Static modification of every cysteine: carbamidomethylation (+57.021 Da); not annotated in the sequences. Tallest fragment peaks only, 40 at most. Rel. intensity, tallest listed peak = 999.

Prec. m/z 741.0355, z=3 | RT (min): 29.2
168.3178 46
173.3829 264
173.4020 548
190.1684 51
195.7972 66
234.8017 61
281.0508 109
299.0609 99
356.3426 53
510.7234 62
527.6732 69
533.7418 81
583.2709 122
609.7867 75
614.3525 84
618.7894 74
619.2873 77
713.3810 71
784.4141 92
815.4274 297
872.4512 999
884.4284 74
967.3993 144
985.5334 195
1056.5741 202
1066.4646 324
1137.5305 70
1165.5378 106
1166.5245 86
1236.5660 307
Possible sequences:
- FRETACDSVVAIGGGSPIDAAK | 90%
Modifications: only the fixed ones
Chemical formula: C94H153N27O33S
Mass error: +0.1 ppm
Explained intensity: 63%
Backbone bonds with an ion: 7 of 21
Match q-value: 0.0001
Protein: 1,3-propanediol dehydrogenase (dhaT, A0A0D8FV32)
Organism: Ferrimicrobium acidiphilum
Peak labels:
- 614.3525: y6
- 815.4274: y9
- 872.4512: y10
- 985.5334: y11
- 1056.5741: y12
- 967.3993: b8
- 1066.4646: b9
- 533.7418: b9++
- 1165.5378: b10
- 583.2709: b10++
- 1236.5660: b11
- 618.7894: b11++
- 609.7867: b11-H2O++
- 619.2873: b11++ isotope

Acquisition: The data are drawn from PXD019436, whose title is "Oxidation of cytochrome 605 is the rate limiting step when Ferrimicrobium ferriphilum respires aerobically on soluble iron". Sample from Ferrimicrobium acidiphilum DSM 19497. The proteins had been digested by trypsin. Instrument = Orbitrap Fusion; fragmentation = HCD.